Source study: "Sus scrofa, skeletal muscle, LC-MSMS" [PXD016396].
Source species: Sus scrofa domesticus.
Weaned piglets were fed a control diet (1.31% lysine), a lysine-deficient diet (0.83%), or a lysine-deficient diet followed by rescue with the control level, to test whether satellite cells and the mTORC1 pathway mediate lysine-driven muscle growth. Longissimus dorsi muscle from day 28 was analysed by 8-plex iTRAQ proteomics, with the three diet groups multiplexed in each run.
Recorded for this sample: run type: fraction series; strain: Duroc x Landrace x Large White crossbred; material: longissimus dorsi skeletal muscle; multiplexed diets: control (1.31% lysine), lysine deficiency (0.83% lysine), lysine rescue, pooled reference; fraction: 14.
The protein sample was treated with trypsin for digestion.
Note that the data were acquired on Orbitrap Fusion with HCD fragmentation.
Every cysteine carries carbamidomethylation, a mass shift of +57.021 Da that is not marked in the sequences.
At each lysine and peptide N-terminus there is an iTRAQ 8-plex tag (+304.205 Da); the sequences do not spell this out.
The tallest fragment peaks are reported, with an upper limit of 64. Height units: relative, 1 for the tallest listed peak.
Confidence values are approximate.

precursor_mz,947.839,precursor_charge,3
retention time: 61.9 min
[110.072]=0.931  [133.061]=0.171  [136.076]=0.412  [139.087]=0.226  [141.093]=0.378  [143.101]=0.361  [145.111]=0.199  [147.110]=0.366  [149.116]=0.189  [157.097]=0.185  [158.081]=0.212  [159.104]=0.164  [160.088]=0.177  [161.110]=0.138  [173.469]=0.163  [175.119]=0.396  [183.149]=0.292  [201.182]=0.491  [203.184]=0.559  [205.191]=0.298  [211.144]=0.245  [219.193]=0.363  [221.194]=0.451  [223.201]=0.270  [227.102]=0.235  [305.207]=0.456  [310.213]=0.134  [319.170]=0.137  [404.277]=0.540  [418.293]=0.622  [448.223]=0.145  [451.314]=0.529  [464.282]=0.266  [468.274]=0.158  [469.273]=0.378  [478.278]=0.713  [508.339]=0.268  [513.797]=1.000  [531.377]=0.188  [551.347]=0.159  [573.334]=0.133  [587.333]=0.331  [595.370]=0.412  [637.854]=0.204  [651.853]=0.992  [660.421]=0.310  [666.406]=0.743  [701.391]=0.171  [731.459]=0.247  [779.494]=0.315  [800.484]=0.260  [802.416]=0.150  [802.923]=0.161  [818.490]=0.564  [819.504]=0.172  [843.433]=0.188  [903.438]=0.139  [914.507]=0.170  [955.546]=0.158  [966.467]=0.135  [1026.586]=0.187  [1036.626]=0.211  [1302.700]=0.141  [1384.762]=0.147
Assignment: LLEASHAFEVSDSN[Deamidated]GSLIASGK
Chance of being right: 0.90
Not ruled out: LLEASHAFEVSDSNGSLIASGK isolated at M+1, probability 0.05
Deamidation and a 13C precursor both add about 1 Da.
Theoretical neutral mass: 2840.5017 Da | Bond coverage: 17 of 21 | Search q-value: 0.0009 | Observed mass: 2840.495 Da
Labelled peaks (top candidate): 110.072 Imm-H, 418.293 b1, 451.314 y1, 469.273 b6-18^2, 478.278 b6^2, 508.339 y2, 513.797 b7^2, 531.377 b2, 587.333 b8^2, 595.370 y3, 651.853 b9^2, 660.421 b3, 666.406 y4, 701.391 b10^2, 731.459 b4, 779.494 y5, 800.484 b5-18, 802.416 b12^2, 802.923 b12^2 iso1, 818.490 b5, 903.438 b14^2, 955.546 b6, 966.467 b16-18^2, 1026.586 b7, 1036.626 y8, 1302.700 b9